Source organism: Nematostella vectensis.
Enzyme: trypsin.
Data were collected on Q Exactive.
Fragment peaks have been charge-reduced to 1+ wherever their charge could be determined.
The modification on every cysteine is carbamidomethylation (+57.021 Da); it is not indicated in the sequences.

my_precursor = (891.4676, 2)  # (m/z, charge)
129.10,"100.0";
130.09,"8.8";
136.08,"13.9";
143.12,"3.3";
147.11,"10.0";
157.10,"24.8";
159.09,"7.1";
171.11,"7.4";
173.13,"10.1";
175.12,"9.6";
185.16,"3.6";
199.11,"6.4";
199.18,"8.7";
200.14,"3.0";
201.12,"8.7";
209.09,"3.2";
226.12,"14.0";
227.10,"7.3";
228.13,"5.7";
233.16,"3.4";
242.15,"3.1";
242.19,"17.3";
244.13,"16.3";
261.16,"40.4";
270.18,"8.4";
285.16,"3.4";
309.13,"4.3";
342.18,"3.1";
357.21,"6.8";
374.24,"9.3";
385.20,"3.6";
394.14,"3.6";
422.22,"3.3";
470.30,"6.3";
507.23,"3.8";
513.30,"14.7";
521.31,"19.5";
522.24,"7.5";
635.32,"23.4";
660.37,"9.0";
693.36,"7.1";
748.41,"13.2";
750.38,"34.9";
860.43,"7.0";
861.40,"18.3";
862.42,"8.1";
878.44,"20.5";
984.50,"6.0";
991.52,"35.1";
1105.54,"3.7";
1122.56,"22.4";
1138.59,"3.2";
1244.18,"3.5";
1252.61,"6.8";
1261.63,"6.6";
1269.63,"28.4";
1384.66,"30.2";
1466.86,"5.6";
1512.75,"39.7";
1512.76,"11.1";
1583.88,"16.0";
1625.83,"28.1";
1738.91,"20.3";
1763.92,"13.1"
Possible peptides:
1. [Carbamyl]-IIKDFMIQGGDFINK [90%]
Calculated mass: 1780.9182 Da | Error: +1.4 ppm | Explained intensity: 73% | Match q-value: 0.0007 | From protein: Peptidyl-prolyl cis-trans isomerase (NEMVEDRAFT_v1g215109, A7SNV4) | Protein's organism: Nematostella vectensis | Measured neutral mass: 1780.921 Da | Stretches of unproven order: G10-D11
Assignments: {"147.11": "y1", "261.16": "y2", "374.24": "y3", "521.31": "y4", "693.36": "y6", "750.38": "y7", "878.44": "y8", "991.52": "y9", "1122.56": "y10", "1269.63": "y11", "635.32": "y11++", "1384.66": "y12", "1512.75": "y13", "1625.83": "y14", "157.10": "b1", "270.18": "b2", "513.30": "b4", "660.37": "b5", "1261.63": "b11", "130.09": "y1-NH3", "244.13": "y2-NH3", "357.21": "y3-NH3", "860.43": "y8-H2O", "861.40": "y8-NH3", "1105.54": "y10-NH3", "1252.61": "y11-NH3", "129.10": "a1", "242.19": "a2", "200.14": "internal IN-CO", "228.13": "internal IN", "242.15": "internal IQ", "394.14": "internal DFM", "507.23": "internal DFMI", "522.24": "internal KDFM"}